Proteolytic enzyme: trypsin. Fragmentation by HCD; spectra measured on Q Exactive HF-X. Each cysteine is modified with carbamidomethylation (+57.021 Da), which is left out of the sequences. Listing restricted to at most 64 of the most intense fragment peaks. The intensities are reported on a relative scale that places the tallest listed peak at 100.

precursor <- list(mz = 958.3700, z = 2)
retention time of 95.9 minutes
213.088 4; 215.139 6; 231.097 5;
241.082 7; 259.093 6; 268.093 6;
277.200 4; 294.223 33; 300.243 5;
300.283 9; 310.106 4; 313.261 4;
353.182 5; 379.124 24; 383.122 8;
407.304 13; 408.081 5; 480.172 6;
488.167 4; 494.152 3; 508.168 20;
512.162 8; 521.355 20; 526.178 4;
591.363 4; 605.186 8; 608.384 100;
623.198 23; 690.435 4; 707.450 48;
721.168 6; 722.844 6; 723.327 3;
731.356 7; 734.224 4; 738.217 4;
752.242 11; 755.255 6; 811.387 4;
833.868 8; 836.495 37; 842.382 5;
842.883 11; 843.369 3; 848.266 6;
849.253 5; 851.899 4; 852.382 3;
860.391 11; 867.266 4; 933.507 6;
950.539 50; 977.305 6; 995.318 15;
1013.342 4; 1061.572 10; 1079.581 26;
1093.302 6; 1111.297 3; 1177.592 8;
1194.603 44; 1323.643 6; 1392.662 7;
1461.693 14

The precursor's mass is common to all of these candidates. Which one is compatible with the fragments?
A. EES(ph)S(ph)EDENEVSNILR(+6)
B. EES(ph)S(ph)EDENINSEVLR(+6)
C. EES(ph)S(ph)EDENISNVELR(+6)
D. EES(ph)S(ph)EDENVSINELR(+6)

A
b and y ions matched: 11 for A, 7 for B, 7 for C and 7 for D.

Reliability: almost certain
Annotated peaks: {"231.097": "a2", "241.082": "b2-H2O", "259.093": "b2", "277.200": "y2-NH3", "294.223": "y2", "407.304": "y3", "408.081": "b3-H2O", "521.355": "y4", "591.363": "y5-NH3", "608.384": "y5", "707.450": "y6", "836.495": "y7", "933.507": "y8-NH3", "950.539": "y8", "1061.572": "y9-H2O", "1079.581": "y9", "1111.297": "b9-H3PO4", "1177.592": "y10-NH3", "1194.603": "y10", "1323.643": "y11", "1392.662": "y12-H3PO4"}